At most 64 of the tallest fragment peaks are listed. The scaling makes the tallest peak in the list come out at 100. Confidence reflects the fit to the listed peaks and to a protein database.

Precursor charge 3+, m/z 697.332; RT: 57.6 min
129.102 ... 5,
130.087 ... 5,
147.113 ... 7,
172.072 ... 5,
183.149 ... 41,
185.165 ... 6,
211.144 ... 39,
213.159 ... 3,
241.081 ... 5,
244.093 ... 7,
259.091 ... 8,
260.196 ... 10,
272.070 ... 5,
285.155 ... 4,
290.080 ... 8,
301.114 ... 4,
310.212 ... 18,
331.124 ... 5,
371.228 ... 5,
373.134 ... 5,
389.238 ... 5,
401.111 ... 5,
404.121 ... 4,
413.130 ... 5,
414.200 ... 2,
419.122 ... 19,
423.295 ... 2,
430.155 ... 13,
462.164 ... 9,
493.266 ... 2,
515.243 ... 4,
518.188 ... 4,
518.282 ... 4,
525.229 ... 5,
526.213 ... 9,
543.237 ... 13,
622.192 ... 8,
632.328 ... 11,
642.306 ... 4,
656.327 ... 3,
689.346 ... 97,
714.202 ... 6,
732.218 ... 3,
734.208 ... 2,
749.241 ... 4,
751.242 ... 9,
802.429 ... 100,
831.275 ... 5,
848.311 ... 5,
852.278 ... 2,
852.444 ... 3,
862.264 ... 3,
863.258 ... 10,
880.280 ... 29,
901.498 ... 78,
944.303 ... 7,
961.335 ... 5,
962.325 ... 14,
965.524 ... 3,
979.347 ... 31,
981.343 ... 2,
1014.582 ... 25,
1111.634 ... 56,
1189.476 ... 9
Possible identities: {"MSNEC(cam)EEVPLVIGNEEIK": "firm"}
Mods: carbamidomethylation on C5; Monoisotopic mass: 2088.9708 Da; Bond coverage: 14 of 17; Source protein: Multifunctional fusion protein (LOC551113, A0A7M7GYT3); Residues whose order the peaks leave open: M1-E4
Assigned peaks: 802.429: y7; 689.346: y6; 901.498: y8; 1111.634: y10; 183.149: internal-PL-CO; 211.144: internal-PL; 979.347: b8; 880.280: b7; 1014.582: y9; 419.122: internal-EC(cam)E; 310.212: internal-VPL; 962.325: b8-NH3; 430.155: internal-GNEE; 632.328: y5; 260.196: y2; 863.258: b7-NH3; 751.242: b6; 462.164: b4; 1189.476: b10; 259.091: internal-EE; 290.080: internal-EC(cam); 622.192: b5; 147.113: y1; 244.093: internal-NE; 185.165: internal-LV-CO; 172.072: internal-GN; 401.111: internal-EC(cam)E-H2O; 129.102: y1-H2O; 961.335: b8-H2O; 241.081: internal-EE-H2O; 389.238: y3; 371.228: y3-H2O; 373.134: internal-NEE; 331.124: internal-SNE; 130.087: y1-NH3; 272.070: internal-EC(cam)-H2O; 518.282: y4; 301.114: internal-GNE; 404.121: internal-NEC(cam); 518.188: internal-C(cam)EEV; 285.155: internal-IGN; 213.159: internal-LV; 862.264: b7-H2O; 734.208: b6-NH3; 414.200: internal-IGNE; 423.295: internal-PLVI

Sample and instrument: This sample is of Apis mellifera origin. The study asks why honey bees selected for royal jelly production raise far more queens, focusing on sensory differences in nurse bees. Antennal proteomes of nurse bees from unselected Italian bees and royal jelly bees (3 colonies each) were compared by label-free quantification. Enzyme used for proteolysis: trypsin. For these measurements the instrument was Q Exactive.